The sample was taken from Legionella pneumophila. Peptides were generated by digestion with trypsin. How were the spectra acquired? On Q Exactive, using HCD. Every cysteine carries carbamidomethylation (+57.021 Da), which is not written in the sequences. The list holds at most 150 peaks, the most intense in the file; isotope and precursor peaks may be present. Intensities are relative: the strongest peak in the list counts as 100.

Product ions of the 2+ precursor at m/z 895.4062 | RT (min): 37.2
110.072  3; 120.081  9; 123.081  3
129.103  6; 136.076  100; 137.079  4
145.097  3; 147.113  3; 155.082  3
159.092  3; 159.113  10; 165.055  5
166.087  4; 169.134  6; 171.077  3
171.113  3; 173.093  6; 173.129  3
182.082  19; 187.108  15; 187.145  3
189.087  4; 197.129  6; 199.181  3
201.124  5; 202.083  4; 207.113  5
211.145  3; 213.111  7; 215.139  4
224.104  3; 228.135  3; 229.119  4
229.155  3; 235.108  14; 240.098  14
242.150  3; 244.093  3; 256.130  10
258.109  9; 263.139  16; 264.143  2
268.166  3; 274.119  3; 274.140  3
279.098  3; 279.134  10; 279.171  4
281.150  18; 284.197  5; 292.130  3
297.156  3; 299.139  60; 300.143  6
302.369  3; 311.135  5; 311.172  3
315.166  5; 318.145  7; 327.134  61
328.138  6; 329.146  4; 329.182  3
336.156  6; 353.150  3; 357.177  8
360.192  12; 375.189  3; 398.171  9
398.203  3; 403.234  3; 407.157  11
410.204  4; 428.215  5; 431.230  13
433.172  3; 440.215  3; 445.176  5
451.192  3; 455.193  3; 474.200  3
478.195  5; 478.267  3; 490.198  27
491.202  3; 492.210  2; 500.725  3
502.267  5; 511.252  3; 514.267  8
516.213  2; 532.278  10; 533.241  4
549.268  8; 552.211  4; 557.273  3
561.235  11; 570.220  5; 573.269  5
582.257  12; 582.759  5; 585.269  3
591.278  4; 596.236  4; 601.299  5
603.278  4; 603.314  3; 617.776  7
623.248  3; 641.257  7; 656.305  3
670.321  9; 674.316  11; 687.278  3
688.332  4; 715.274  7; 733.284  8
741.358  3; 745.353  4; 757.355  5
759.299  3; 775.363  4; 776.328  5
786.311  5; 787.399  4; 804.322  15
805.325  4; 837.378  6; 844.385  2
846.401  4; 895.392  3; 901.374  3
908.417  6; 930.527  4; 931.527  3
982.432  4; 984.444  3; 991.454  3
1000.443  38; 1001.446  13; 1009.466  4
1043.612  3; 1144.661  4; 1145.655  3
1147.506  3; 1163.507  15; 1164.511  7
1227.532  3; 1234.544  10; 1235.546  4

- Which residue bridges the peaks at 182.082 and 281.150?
  The gap equals 99.068 and corresponds to valine (V), which has a residue mass of 99.068.

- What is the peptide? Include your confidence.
  YYYAGDAPVYATSSVY
Confidence: high

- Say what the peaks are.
  136.076: Imm-Y; 327.134: b2; 299.139: a2; 1000.443: b9; 490.198: b3; 182.082: y1; 281.150: y2; 263.139: y2-H2O; 804.322: b7; 1163.507: b10; 187.108: internal SV; 235.108: internal YA; 1001.446: b9+i; 431.230: internal APVY; 360.192: internal PVY; 407.157: internal YAGD; 561.235: b4; 159.113: internal SV-CO; 532.278: internal PVYAT; 1234.544: b11; 256.130: internal SSV-H2O; 398.171: internal YYA; 733.284: b6; 318.145: internal YAT-H2O; 715.274: b6-H2O; 1164.511: b10+i; 336.156: internal YAT; 197.129: internal PV; 173.093: internal AT; 328.138: b2+i; 169.134: internal PV-CO; 300.143: a2+i; 776.328: a7; 207.113: internal YA-CO; 786.311: b7-H2O; 1235.546: b11+i; 533.241: a4; 805.325: b7+i; 189.087: internal TS; 982.432: b9-H2O; 137.079: Imm-Y+i; 171.077: internal TS-H2O; 455.193: internal YYAG; 491.202: b3+i; 244.093: internal AGD; 901.374: b8; 145.097: internal AT-CO; 375.189: internal TSSV; 292.130: internal YAG; 268.166: internal APV; 155.082: internal AT-H2O; 274.140: internal SSV; 264.143: y2-H2O+i

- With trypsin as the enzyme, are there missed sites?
  It has none.

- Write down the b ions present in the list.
  b2, b3, b4, b6, b7, b8, b9, b10 and b11.

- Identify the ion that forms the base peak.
  Assignment for m/z 136.076: Imm-Y, i.e. the immonium ion of tyrosine.